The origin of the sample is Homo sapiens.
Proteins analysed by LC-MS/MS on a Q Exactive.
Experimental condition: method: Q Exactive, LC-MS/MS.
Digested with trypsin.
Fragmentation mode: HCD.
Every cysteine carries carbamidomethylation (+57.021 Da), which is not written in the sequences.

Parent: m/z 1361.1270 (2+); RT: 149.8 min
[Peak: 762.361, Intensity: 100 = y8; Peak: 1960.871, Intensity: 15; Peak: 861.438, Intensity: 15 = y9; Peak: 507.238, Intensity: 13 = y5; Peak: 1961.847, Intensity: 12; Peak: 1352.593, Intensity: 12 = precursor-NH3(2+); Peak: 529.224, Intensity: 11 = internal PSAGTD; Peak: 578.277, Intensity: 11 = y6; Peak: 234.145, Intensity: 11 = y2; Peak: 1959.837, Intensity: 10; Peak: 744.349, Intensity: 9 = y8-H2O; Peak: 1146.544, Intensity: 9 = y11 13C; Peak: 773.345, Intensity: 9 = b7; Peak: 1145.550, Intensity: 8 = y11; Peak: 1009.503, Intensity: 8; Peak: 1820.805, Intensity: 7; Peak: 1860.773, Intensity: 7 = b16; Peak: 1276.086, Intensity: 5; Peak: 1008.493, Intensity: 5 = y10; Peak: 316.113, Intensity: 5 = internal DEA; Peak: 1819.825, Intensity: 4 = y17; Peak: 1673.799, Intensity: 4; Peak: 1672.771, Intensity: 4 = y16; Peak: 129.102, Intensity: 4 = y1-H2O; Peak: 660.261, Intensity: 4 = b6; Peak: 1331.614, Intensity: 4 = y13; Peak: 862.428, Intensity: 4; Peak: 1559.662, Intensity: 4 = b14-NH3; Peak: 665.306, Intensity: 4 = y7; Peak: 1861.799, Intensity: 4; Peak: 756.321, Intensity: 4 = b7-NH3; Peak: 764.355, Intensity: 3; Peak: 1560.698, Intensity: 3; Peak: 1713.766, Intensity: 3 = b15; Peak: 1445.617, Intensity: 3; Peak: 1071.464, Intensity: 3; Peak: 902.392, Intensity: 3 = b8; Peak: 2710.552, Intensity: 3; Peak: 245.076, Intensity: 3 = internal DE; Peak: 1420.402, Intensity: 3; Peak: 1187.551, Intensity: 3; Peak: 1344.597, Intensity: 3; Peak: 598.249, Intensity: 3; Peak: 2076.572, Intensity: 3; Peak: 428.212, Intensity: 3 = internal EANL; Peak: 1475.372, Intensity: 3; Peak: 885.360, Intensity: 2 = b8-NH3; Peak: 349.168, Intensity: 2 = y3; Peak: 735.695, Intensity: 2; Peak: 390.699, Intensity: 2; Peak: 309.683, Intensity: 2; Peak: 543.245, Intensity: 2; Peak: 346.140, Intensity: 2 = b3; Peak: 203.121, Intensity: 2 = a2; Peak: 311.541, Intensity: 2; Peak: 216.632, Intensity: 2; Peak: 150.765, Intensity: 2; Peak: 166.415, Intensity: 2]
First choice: VMDEANLEFLNNGEHFVPSAGTDSK 99%
Chemical formula: C117H177N31O42S | Cleavages seen: 15 of 24 | Protein: Solute carrier organic anion transporter family member 1B3 (SLCO1B3, Q9NPD5) | Position in protein: 665-689 | Organism: Homo sapiens | Observed mass: 2720.239 Da | Order taken from the database: V1-D3, E4-N6, L10-N12, G13-E14, G21-T22, S24-K25